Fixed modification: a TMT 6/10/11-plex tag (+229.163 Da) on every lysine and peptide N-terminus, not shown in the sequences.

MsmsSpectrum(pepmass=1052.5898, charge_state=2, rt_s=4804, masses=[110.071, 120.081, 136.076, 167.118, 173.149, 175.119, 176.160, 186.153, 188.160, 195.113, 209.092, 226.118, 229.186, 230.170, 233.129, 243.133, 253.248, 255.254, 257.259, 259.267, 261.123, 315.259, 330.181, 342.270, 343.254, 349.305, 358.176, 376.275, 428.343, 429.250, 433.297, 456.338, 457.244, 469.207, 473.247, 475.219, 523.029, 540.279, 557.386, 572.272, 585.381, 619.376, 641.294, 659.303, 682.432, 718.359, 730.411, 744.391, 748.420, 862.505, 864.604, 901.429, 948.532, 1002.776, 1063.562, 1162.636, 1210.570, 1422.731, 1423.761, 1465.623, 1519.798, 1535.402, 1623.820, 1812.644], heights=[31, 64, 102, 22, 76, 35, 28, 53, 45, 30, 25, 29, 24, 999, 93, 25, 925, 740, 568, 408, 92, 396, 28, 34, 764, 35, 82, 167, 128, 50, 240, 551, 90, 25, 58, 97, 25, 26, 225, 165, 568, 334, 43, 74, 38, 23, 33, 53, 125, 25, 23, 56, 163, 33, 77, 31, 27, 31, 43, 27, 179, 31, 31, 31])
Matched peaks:
376.275	y1 +K
433.297	y2 +G
619.376	y3 +W
748.420	y4 +E
948.532	y6 +SI
1063.562	y7 +D
1162.636	y8 +V
1519.798	y11 +PPY
343.254	b1 +L
456.338	b2 +L
585.381	b3 +E
682.432	b4 +P
730.411	y4-H2O
315.259	a1
428.343	a2
557.386	a3
167.118	internal-PP-CO
195.113	internal-PP
233.129	internal-PY-CO
243.133	internal-LE
261.123	internal-PY
358.176	internal-PPY
457.244	internal-PPYV
475.219	internal-PYVD
572.272	internal-PPYVD
659.303	internal-PPYVDS
136.076	immonium Y
230.170	tag ion
Top candidate: LLEPPYVDSIEWGK (99%)
Precursor mass error: -0.4 ppm
Share of listed intensity explained: 61%
Bond coverage: 11 of 13
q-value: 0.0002
Neutral mass: 2103.165 Da

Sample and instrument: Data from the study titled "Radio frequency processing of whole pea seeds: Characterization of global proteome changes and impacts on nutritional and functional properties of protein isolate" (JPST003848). The sample under study is from Lathyrus oleraceus subsp. oleraceus. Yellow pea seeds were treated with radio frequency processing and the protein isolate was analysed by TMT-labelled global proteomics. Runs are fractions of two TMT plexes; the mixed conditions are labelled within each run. The sample: material: seed protein isolate. Digestion enzyme: trypsin. Note that the instrument was Q Exactive.